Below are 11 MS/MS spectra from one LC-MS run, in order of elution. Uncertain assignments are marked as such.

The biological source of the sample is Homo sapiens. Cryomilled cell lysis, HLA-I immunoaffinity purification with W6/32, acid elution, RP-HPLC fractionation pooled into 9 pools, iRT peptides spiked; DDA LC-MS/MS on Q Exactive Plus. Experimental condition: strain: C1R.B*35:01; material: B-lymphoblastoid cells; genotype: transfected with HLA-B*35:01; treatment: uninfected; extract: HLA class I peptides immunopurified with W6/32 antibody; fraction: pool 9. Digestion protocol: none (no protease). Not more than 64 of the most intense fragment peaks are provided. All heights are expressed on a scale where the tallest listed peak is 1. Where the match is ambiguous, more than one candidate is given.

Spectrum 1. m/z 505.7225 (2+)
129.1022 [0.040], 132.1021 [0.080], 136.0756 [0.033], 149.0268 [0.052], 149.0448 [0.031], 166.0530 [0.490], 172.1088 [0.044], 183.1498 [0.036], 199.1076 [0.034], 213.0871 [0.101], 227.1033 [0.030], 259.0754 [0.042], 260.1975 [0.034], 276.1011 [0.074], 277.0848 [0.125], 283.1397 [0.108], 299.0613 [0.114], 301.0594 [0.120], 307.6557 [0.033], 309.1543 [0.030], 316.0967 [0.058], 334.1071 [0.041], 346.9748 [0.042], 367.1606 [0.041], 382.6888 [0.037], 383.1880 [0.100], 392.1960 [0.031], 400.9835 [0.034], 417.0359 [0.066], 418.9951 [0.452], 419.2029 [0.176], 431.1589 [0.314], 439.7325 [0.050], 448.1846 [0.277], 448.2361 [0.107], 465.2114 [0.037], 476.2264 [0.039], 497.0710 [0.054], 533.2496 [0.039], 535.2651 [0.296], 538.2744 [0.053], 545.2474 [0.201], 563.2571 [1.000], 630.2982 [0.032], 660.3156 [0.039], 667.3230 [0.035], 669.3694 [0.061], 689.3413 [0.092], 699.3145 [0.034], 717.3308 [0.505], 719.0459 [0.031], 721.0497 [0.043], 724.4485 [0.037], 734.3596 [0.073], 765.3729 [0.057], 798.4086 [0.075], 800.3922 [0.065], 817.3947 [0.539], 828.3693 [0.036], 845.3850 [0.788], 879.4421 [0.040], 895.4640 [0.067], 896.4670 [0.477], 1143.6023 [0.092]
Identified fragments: 166.05: y1 +M(+15.99) | 448.18: y4 +PGQ | 419.20: b3 +RFD | 476.23: b4 +G | 563.26: b5 +S | 660.32: b6 +P | 717.33: b7 +G | 845.39: b8 +Q | 276.10: y2-H2O | 277.08: y2-NH3 | 334.11: y3-NH3 | 431.16: y4-NH3 | 545.25: b5-H2O | 699.31: b7-H2O | 828.37: b8-NH3 | 535.27: a5 | 817.39: a8 | 283.14: internal-PGQ
Top candidate: RFDGSPGQM(+15.99)
Conf.: secure, 99%
Source protein: Pre-mRNA cleavage complex 2 protein Pcf11 (PCF11, O94913)
Species: Homo sapiens
Measured neutral mass: 1009.430 Da
Stretches of unproven order: R1-D3

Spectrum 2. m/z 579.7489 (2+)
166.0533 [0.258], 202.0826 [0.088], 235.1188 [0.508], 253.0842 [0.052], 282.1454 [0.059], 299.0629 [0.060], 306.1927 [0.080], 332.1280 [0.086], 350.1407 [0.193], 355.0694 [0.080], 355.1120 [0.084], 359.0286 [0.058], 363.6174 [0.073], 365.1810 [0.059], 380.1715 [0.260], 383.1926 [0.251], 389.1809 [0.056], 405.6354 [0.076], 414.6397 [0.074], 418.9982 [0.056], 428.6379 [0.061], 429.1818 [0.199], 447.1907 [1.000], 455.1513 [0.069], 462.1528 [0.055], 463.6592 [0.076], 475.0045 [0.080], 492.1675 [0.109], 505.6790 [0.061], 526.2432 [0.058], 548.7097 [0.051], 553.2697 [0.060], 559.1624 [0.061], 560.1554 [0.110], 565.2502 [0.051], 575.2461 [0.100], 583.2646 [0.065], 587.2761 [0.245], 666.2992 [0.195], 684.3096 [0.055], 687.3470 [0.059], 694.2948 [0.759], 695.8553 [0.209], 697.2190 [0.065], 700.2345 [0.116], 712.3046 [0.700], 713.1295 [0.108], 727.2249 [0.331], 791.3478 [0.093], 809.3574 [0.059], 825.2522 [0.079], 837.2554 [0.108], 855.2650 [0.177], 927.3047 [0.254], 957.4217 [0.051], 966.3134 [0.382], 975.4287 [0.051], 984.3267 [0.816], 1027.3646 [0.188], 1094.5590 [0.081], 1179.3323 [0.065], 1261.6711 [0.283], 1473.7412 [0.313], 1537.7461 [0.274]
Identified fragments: 166.05: y1 +M(+15.99) | 253.08: y2 +S | 350.14: y3 +P | 447.19: y4 +P | 235.12: b2 +HP | 526.24: b4 +YQ | 583.26: b5 +G | 712.30: b6 +E | 809.36: b7 +P | 332.13: y3-H2O | 383.19: y4-CH4SO | 429.18: y4-H2O | 380.17: b3-H2O | 565.25: b5-H2O | 694.29: b6-H2O | 791.35: b7-H2O | 975.43: b9-H2O | 684.31: a6 | 282.15: internal-PPS | 389.18: internal-PYQ | 575.25: internal-PYQGE
Top candidate: HPYQGEPPSM(+15.99)
Conf.: secure, 99%
Source protein: Kelch-like protein 42 (KLHL42, Q9P2K6)
Species: Homo sapiens
Measured neutral mass: 1157.483 Da
Stretches of unproven order: H1-P2, Y3-Q4

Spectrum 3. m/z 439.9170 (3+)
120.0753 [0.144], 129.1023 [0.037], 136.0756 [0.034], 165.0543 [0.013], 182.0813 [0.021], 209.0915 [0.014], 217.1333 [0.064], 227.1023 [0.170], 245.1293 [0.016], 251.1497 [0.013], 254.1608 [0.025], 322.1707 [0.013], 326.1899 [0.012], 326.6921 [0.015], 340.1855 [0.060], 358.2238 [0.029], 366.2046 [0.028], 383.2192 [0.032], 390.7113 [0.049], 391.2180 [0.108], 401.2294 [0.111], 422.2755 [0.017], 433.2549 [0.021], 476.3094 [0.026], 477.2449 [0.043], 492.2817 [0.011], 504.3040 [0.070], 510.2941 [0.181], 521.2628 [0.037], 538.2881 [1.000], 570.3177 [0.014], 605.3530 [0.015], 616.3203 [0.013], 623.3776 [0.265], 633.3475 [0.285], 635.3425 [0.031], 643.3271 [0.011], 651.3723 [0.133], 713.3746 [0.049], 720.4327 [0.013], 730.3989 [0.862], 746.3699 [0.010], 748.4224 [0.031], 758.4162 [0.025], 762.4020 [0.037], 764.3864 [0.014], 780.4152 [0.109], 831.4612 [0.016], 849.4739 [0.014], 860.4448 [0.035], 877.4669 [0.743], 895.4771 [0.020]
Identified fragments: 182.08: y1 +Y | 538.29: y4 +DLK | 651.37: y5 +L | 326.19: y5 2+ | 748.42: y6 +P | 433.25: b4 | 217.13: b4 2+ | 570.32: b5 +H | 895.48: b8 +PLD | 521.26: y4-NH3 | 730.40: y6-H2O | 366.20: y6-NH3 2+ | 877.47: b8-H2O | 136.08: Y immonium
Top candidate: HPVVHPLDLKY
Conf.: secure, 99%
Source protein: Kinetochore-associated protein NSL1 homolog (NSL1, Q96IY1)
Species: Homo sapiens
Measured neutral mass: 1316.729 Da
Stretches of unproven order: H1-V4, L9-K10

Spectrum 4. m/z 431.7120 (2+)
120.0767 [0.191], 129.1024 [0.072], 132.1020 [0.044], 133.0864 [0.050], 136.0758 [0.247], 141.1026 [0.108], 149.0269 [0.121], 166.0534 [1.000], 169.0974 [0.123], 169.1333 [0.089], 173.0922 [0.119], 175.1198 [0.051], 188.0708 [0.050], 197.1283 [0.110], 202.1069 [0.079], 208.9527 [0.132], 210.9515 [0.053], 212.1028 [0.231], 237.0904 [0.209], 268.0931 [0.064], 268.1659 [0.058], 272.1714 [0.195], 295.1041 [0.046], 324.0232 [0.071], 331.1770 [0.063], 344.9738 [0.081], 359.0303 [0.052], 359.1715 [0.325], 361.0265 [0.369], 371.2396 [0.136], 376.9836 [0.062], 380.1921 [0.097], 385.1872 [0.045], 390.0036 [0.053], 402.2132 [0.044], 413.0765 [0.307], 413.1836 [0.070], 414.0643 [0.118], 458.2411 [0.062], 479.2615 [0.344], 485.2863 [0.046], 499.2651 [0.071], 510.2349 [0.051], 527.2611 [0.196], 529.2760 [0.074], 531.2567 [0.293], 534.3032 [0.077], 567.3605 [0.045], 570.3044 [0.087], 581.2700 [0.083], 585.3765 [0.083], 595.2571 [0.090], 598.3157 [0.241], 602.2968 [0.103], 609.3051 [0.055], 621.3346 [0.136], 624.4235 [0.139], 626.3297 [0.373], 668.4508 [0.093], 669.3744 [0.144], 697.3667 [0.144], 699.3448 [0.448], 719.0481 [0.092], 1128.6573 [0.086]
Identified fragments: 166.05: y1 +M(+15.99) | 237.09: y2 +A | 595.26: y5 +PNF | 197.13: b2 +VP | 268.17: b3 +A | 479.26: b5 +PN | 626.33: b6 +F | 697.37: b7 +A | 173.09: y2-CH4SO | 531.26: y5-CH4SO | 602.30: y6-CH4SO | 699.34: y7-CH4SO | 609.31: b6-NH3 | 169.13: a2 | 669.37: a7 | 359.17: internal-PNF | 380.19: internal-PAPN | 527.26: internal-PAPNF
Top candidate: VPAPNFAM(+15.99)
Conf.: secure, 98%
Source protein: Myocyte-specific enhancer factor 2D (MEF2D, Q14814)
Species: Homo sapiens
Measured neutral mass: 861.409 Da
Stretches of unproven order: V1-P2, P4-N5

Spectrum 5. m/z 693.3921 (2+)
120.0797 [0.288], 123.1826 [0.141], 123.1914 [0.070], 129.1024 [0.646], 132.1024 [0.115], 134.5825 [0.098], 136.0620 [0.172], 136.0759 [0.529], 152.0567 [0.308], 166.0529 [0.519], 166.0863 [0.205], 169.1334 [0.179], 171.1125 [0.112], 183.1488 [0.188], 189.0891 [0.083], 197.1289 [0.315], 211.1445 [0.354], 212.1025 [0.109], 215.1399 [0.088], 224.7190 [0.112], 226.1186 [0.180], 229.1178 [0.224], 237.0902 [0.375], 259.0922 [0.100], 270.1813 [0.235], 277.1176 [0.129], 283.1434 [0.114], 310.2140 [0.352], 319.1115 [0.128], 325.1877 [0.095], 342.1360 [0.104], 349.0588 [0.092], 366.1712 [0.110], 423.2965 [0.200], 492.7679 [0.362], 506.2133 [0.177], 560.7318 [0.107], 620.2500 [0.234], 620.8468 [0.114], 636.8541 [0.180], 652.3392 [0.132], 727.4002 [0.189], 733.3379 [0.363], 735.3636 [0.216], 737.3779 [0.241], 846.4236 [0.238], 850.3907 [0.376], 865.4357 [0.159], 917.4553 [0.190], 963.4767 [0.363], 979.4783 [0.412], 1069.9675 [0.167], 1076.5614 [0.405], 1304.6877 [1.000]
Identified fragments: 166.05: y1 +M(+15.99) | 237.09: y2 +A | 735.36: y7 | 850.39: y8 +D | 963.48: y9 +L | 1076.56: y10 +I | 636.85: y12 2+ +PV | 211.14: b2 +IP | 310.21: b3 +V | 423.30: b4 +I | 183.15: a2 | 270.18: internal-VVA
Top candidate: IPVILDGKDVVAM(+15.99)
Conf.: secure, 99%
Source protein: ATP-dependent RNA helicase DDX54 (DDX54, Q8TDD1)
Species: Homo sapiens
Measured neutral mass: 1384.770 Da
Stretches of unproven order: G7-V11

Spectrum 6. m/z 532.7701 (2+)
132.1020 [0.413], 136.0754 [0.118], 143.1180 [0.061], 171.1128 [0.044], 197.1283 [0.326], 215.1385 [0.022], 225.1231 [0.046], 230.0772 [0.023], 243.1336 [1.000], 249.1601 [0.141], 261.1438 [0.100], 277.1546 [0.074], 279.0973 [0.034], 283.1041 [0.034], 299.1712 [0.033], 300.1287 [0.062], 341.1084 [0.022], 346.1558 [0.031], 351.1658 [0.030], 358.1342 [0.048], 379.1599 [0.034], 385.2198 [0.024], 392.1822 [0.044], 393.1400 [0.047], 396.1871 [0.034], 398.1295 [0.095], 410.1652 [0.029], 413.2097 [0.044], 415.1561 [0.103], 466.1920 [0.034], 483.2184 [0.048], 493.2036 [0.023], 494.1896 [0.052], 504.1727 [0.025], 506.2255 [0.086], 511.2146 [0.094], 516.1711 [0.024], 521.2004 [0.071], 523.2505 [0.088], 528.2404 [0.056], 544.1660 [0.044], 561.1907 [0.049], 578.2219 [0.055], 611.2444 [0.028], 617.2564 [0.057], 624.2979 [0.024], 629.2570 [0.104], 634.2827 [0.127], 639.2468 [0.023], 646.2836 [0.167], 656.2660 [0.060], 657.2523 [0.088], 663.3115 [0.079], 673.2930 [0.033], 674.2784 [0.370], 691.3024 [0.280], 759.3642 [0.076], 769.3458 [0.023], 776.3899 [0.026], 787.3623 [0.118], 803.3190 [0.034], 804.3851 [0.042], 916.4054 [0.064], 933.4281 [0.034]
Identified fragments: 132.10: y1 +L | 261.14: y2 +E | 277.15: b2 +IY | 392.18: b3 +D | 506.23: b4 +N | 634.28: b5 +Q | 691.30: b6 +G | 804.39: b7 +I | 933.43: b8 +E | 243.13: y2-H2O | 617.26: b5-NH3 | 673.29: b6-H2O | 674.28: b6-NH3 | 787.36: b7-NH3 | 916.41: b8-NH3 | 249.16: a2 | 663.31: a6 | 776.39: a7 | 143.12: internal-GI-CO | 171.11: internal-GI | 230.08: internal-DN | 279.10: internal-YD | 299.17: internal-QGI | 300.13: internal-NQG | 358.13: internal-DNQ | 393.14: internal-YDN | 415.16: internal-DNQG | 521.20: internal-YDNQ | 136.08: Y immonium
Top candidate: IYDNQGIEL
Conf.: secure, 99%
Source protein: WD repeat-containing protein 46 (WDR46, O15213)
Species: Homo sapiens
Measured neutral mass: 1063.526 Da
Stretches of unproven order: I1-Y2

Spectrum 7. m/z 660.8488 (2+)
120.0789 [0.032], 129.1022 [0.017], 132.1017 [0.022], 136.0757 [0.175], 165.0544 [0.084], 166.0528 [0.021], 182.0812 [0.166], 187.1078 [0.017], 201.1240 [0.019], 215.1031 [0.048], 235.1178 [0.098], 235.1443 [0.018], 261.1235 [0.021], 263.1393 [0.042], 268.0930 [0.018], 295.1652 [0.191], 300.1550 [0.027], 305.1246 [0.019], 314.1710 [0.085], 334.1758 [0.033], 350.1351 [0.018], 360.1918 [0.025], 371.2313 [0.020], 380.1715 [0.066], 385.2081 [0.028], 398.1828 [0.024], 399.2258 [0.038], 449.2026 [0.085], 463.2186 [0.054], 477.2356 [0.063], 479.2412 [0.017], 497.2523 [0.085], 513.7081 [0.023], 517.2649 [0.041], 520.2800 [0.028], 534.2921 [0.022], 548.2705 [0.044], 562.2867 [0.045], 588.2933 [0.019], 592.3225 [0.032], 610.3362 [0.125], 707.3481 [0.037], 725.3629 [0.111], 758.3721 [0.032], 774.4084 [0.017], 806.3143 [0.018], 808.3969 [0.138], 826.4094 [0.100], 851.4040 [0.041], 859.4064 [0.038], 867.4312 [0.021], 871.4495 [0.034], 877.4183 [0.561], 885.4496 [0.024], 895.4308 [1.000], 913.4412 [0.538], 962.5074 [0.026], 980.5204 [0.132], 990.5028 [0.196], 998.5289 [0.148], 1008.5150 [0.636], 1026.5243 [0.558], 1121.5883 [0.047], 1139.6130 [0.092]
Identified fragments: 182.08: y1 +Y | 295.17: y2 +L | 235.12: b2 +HP | 398.18: b3 +Y | 497.25: b4 +V | 610.34: b5 +I | 725.36: b6 +D | 826.41: b7 +T | 913.44: b8 +S | 1026.52: b9 +L | 1139.61: b10 +L | 380.17: b3-H2O | 479.24: b4-H2O | 592.32: b5-H2O | 707.35: b6-H2O | 808.40: b7-H2O | 895.43: b8-H2O | 1008.52: b9-H2O | 885.45: a8 | 998.53: a9 | 201.12: internal-SL | 235.14: internal-YV-CO | 261.12: internal-PY | 263.14: internal-YV | 360.19: internal-PYV | 136.08: Y immonium
Top candidate: HPYVIDTSLLY
Conf.: secure, 99%
Source protein: RNA exonuclease 5 (REXO5, Q96IC2)
Species: Homo sapiens
Measured neutral mass: 1319.683 Da
Stretches of unproven order: H1-P2

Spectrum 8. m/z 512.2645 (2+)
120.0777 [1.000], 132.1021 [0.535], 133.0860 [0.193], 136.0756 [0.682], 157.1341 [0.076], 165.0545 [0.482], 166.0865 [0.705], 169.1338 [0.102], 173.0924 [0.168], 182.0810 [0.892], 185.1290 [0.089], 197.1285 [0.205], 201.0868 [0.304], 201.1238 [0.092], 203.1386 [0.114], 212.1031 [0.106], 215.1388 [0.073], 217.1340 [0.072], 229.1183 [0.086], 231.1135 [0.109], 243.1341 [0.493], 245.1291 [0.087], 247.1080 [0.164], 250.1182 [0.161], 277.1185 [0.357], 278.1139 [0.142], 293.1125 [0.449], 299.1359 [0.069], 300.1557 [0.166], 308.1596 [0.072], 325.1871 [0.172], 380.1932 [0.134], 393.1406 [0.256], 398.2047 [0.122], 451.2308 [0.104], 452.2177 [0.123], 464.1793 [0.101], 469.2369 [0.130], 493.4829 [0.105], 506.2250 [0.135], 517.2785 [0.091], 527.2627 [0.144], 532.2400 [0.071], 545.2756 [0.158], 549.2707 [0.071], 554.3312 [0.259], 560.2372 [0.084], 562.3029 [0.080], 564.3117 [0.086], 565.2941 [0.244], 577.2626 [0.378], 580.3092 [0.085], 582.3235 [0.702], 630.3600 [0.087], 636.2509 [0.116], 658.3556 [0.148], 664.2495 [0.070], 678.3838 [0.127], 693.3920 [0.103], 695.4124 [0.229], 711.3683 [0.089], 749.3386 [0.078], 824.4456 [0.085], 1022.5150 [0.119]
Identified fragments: 166.09: y1 +F | 245.13: b2 +FP | 545.28: b5 +NSV | 658.36: b6 +I | 277.12: y2-H2O | 527.26: b5-H2O | 711.37: b7-H2O | 217.13: a2 | 517.28: a5 | 630.36: a6
Top candidate: FPNSVIAEF
Conf.: probable, 90%
Source protein: Soluble lamin-associated protein of 75 kDa (FAM169A, Q9Y6X4)
Species: Homo sapiens
Measured neutral mass: 1022.514 Da
Stretches of unproven order: F1-P2, N3-V5, A7-E8

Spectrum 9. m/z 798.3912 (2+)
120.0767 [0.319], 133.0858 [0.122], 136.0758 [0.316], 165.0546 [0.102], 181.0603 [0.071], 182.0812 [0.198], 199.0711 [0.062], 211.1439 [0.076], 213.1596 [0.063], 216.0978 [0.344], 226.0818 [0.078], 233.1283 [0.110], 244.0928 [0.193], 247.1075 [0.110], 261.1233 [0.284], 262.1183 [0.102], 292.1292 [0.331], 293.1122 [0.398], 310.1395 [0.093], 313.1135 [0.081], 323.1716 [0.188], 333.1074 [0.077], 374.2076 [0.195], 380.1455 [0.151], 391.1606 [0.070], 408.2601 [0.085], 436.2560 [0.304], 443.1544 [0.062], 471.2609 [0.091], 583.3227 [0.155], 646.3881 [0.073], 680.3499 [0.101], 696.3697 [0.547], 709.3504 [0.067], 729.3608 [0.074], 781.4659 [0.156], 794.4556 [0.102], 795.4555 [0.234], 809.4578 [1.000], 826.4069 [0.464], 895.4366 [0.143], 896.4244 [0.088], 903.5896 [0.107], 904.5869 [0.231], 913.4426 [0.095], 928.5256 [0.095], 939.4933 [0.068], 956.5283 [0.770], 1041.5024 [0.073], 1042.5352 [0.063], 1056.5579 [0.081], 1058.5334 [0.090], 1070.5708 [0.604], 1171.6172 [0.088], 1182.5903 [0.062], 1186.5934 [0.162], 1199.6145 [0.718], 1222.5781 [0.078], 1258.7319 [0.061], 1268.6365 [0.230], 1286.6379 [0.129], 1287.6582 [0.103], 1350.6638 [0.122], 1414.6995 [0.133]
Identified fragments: 182.08: y1 +Y | 310.14: y2 +Q | 1222.58: y10 | 261.12: b2 +YP | 374.21: b3 +L | 471.26: b4 +P | 696.37: b6 +PQ | 809.46: b7 +I | 956.53: b8 +F | 1070.57: b9 +N | 1199.61: b10 +E | 1286.64: b11 +S | 1414.70: b12 +Q | 292.13: y2-H2O | 293.11: y2-NH3 | 380.15: y3-NH3 | 939.49: b8-NH3 | 1182.59: b10-NH3 | 1268.64: b11-H2O | 233.13: a2 | 781.47: a7 | 928.53: a8 | 1171.62: a10 | 211.14: internal-PL | 216.10: internal-SQ | 226.08: internal-NE-H2O | 244.09: internal-NE | 262.12: internal-FN | 323.17: internal-PPQ | 391.16: internal-FNE | 436.26: internal-LPPQ | 583.32: internal-PPQIF | 646.39: internal-PLPPQI | 729.36: internal-PQIFNE | 136.08: Y immonium
Top candidate: YPLPPQIFNESQY
Conf.: favoured, 75%
Close rivals: PYLPPQIFNESQY - outside chance, 25%
Two adjacent residues could be the other way round.
Measured neutral mass: 1594.768 Da

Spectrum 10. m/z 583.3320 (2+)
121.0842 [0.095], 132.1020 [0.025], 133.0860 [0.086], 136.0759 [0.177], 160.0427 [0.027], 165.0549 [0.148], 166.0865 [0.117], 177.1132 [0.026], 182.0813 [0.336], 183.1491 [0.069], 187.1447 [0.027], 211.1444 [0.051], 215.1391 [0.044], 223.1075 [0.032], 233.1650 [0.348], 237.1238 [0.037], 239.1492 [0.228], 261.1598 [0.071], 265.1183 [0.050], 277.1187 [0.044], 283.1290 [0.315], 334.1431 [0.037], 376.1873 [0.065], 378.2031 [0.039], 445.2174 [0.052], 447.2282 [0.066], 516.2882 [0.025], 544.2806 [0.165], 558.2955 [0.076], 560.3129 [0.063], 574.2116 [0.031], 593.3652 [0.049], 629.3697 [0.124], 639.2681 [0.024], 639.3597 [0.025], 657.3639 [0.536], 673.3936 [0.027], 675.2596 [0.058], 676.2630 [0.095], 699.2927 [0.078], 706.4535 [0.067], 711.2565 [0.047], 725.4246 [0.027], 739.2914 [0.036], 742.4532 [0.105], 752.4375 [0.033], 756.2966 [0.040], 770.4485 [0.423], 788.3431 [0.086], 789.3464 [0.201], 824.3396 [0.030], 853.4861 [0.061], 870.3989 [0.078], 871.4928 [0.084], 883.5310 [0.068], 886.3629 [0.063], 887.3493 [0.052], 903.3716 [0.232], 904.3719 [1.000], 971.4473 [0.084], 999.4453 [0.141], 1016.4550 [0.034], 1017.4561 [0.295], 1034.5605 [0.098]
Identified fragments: 182.08: y1 +Y | 283.13: y2 +T | 211.14: b2 +IP | 558.30: b5 +ISM(+15.99) | 657.36: b6 +V | 770.45: b7 +L | 883.53: b8 +L | 265.12: y2-H2O | 378.20: y3-H2O | 1034.56: y9-H2O | 593.37: b6-CH4SO | 639.36: b6-H2O | 706.45: b7-CH4SO | 752.44: b7-H2O | 183.15: a2 | 629.37: a6 | 742.45: a7 | 334.14: internal-SM(+15.99)V | 447.23: internal-ISM(+15.99)V | 544.28: internal-PISM(+15.99)V | 136.08: Y immonium
Top candidate: IPISM(+15.99)VLLTY
Conf.: secure, 99%
Source protein: Sphingosine-1-phosphate phosphatase 1 (SGPP1, Q9BX95)
Species: Homo sapiens
Measured neutral mass: 1164.649 Da
Stretches of unproven order: I1-P2, I3-M5

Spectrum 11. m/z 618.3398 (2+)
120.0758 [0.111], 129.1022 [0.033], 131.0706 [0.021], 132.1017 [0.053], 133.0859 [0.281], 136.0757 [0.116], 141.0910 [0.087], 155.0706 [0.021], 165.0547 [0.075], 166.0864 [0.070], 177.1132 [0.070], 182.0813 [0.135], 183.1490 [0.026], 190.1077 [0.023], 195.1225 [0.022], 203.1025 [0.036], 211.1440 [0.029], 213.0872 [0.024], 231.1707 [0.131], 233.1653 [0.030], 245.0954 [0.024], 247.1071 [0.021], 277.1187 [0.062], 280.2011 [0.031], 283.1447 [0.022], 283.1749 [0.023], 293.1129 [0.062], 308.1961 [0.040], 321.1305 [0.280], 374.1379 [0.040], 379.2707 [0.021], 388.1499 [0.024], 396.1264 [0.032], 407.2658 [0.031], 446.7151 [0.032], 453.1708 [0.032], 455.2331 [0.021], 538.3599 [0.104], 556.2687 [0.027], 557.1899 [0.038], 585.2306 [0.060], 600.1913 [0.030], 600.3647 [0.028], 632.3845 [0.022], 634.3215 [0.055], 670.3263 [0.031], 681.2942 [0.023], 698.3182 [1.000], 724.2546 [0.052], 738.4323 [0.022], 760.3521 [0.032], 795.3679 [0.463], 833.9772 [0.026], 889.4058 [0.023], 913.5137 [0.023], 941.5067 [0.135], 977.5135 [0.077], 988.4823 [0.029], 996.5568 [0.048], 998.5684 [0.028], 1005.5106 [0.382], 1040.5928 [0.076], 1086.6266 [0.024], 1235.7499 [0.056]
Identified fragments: 132.10: y1 +L | 231.17: y2 +V | 538.36: y5 +PPL | 245.10: b2 +M(+15.99)P | 374.14: b3 +E | 585.23: b5 +PN | 698.32: b6 +L | 795.37: b7 +P | 1005.51: b9 +PL | 634.32: b6-CH4SO | 681.29: b6-NH3 | 941.51: b9-CH4SO | 988.48: b9-NH3 | 670.33: a6 | 977.51: a9 | 183.15: internal-LP-CO | 211.14: internal-LP | 308.20: internal-LPP | 407.27: internal-PPLV
Top candidate: M(+15.99)PEPNLPPLVL
Conf.: secure, 98%
Source protein: Glutamyl-tRNA(Gln) amidotransferase subunit B, mitochondrial (GATB, O75879)
Species: Homo sapiens
Measured neutral mass: 1234.665 Da
Stretches of unproven order: M1-P2, P4-N5, P8-L9